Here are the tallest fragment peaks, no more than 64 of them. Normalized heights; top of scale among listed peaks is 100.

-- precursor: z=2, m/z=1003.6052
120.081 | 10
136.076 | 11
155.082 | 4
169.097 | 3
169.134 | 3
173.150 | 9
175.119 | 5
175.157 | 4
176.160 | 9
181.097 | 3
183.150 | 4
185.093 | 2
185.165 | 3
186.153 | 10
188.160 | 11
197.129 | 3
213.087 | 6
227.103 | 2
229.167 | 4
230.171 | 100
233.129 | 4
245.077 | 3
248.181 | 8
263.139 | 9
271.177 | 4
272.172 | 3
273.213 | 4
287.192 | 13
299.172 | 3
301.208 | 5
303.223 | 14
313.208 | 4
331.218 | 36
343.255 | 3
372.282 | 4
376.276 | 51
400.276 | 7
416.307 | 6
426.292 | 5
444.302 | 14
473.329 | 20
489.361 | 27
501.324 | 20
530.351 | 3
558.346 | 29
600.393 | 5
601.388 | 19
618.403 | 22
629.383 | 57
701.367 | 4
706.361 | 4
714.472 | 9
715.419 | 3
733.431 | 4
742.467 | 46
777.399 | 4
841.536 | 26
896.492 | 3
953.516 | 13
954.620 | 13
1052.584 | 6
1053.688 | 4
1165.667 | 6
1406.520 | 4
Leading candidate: (tmt)-TLGGALVLVGYDEIK(tmt)
Probability: 0.99
PTMs: a TMT 6/10/11-plex tag on the N-terminus and a TMT 6/10/11-plex tag on K15 | Molecular formula: C87[13C]8H158N18[15N]2O26 | Matched intensity: 76% | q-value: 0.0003 | Order not fixed by the main ion series: none
Explained peaks:
- 136.076: imm Y
- 230.171: cleaved tag
- 245.077: internal DE
- 299.172: internal LGGA
- 303.223: a1
- 331.218: b1
- 376.276: y1
- 416.307: a2
- 426.292: b2-H2O
- 444.302: b2
- 473.329: a3
- 489.361: y2
- 501.324: b3
- 530.351: a4
- 558.346: b4
- 600.393: y3-H2O
- 601.388: a5
- 618.403: y3
- 629.383: b5
- 714.472: a6
- 715.419: y4-H2O
- 733.431: y4
- 742.467: b6
- 841.536: b7
- 896.492: y5
- 953.516: y6
- 954.620: b8
- 1052.584: y7
- 1053.688: b9
- 1165.667: y8

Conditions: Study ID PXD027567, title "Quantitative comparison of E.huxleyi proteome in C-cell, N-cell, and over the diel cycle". The origin of the sample is Emiliania huxleyi. The peptides result from digestion with trypsin. MS instrument: Q Exactive HF | fragmentation: HCD.